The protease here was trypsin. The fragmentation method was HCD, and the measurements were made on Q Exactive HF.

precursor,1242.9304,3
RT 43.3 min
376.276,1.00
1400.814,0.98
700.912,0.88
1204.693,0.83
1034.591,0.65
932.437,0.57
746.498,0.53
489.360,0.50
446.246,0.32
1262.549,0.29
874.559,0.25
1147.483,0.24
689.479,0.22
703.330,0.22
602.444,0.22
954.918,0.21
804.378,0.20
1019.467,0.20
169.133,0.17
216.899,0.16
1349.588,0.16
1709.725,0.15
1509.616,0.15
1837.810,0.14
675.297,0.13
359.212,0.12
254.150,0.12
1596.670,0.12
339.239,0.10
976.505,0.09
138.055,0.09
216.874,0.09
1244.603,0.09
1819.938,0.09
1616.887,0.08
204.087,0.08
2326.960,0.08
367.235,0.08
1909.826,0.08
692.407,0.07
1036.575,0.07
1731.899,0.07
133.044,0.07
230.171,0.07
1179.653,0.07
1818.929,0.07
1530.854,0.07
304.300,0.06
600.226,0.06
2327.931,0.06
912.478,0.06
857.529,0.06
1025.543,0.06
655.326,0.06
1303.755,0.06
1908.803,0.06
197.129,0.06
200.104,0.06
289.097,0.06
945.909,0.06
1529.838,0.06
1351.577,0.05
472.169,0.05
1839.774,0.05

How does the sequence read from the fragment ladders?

The precursor at m/z 1242.9304, charge 3+, has a neutral mass of 3725.769 Da.

y series, reading in from the C-terminus, initial value water plus a proton (19.018):
y1 376.276: +357.258 = K(+229.16)
y2 489.360: +113.084 = L/I
y3 602.444: +113.084 = L/I
y4 689.479: +87.035 = S
y5 746.498: +57.019 = G
y6 874.559: +128.061 = Q
y7 1034.591: +160.032 = C(+57.02)
y9 1204.693: +170.102 = possibly A + V, or G + L/I
y10 1303.755: +99.062 = V
y11 1400.814: +97.059 = P
y12 1529.838: +129.024 = E
y13 1616.887: +87.049 = S
y14 1731.899: +115.012 = D
y15 1818.929: +87.030 = S
Interval from the last y ion to the full peptide (MH+): 1907.85 = an unresolved gap

From a start of one proton (1.007), the b ions read from the N-terminal end:
b1 359.212: +358.205 = E with the terminal +229.16
b2 446.246: +87.034 = S
b4 703.330: +257.084 = possibly C(+57.02) + P, or E + Q
b5 804.378: +101.048 = T
b6 932.437: +128.059 = Q
b7 1019.467: +87.030 = S
b9 1262.549: +243.082 = possibly D + Q, or E + N, or G + W
b10 1349.588: +87.039 = S
b11 1509.616: +160.028 = C(+57.02)
b13 1709.725: +200.109 = possibly L/I + S, or T + V
b15 1908.803: +199.078 = possibly A + Q

These steps get as far as [TMT6plex]-ES[257.084]TQS[243.082]SC[Carbamidomethyl][200.109][199.078]SDSEPV[170.102]C[Carbamidomethyl]QGSLLK[TMT6plex], leaving the gaps open. Any L could be I.

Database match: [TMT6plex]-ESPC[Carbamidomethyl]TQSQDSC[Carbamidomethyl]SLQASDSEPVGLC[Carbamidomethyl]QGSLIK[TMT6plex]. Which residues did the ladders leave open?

The gap of 257.084 is PC[Carbamidomethyl], calculated 257.083.
The gap of 243.082 is QD, calculated 243.086.
The gap of 200.109 is SL, calculated 200.116.
The gap of 199.078 is QA, calculated 199.096.
The gap of 170.102 is GL, calculated 170.106.
Whole peptide: calculated 3725.759 Da, measured 3725.769.

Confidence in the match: confident, 99%
Fragment annotation: immonium C(cam) (133.04), int. PV-CO (169.13), int. PV (197.13), int. QA (200.10), whole tag (230.17), int. PVG (254.15), int. C[Carbamidomethyl]Q (289.10), b1 (359.21), int. PVGL (367.24), y1 (376.28), b2 (446.25), y2 (489.36), y3 (602.44), int. PVGLC[Carbamidomethyl]Q (655.33), y4 (689.48), y11-NH3 2+ (692.41), y11 2+ (700.91), b4 (703.33), y5 (746.50), b5 (804.38), y6-NH3 (857.53), y6 (874.56), b6 (932.44), b7 (1019.47), y7 (1034.59), y9 (1204.69), b9 (1262.55), y10 (1303.76), b10 (1349.59), y11 (1400.81), b11 (1509.62), y12 (1529.84), y12 iso1 (1530.85), b12 (1596.67), y13 (1616.89), b13 (1709.73), y14 (1731.90), y15 (1818.93), y15 iso1 (1819.94), b14 (1837.81), b15 (1908.80), b19 (2326.96)